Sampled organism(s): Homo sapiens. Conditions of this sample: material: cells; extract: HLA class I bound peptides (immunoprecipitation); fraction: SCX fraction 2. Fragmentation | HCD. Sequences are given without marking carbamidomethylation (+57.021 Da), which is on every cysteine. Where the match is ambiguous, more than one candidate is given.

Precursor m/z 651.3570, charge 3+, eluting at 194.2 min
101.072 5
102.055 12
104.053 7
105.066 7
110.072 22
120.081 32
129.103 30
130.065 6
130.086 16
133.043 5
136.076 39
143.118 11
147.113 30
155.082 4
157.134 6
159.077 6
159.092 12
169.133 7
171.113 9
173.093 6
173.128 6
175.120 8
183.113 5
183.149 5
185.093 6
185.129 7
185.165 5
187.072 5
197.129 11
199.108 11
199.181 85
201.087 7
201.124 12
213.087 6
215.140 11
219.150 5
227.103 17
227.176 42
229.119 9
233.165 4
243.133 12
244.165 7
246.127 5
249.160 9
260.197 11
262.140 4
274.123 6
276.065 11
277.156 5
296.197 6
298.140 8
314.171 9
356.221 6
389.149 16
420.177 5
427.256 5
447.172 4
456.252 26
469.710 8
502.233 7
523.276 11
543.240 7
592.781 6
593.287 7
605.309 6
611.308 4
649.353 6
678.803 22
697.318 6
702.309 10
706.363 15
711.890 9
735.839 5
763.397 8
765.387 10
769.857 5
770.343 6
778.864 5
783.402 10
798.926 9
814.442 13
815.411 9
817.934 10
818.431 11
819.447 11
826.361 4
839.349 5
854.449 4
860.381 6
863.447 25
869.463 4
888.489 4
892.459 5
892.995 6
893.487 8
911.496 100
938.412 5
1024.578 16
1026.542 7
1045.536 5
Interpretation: LLEALDCILPPTRPTDK
Probability correct: 0.99
Share of listed intensity explained: 42% | Cleavages seen: 9 of 16 | Stretches of unproven order: L5-D6, C7-I8, P11-T15
Peak labels:
102.055 immonium E
129.103 y1-H2O
130.086 y1-NH3
133.043 immonium C(cam)
147.113 y1
173.093 y3-H2O^2
199.181 a2
227.176 b2
262.140 y2
314.171 internal-LEA
356.221 b3
389.149 internal-LDC
427.256 b4
456.252 y8^2
502.233 internal-LDCI
649.353 y11^2
798.926 y14^2
814.442 y7
854.449 y15-H2O^2
863.447 y15^2
893.487 y8-H2O
911.496 y8
1024.578 y9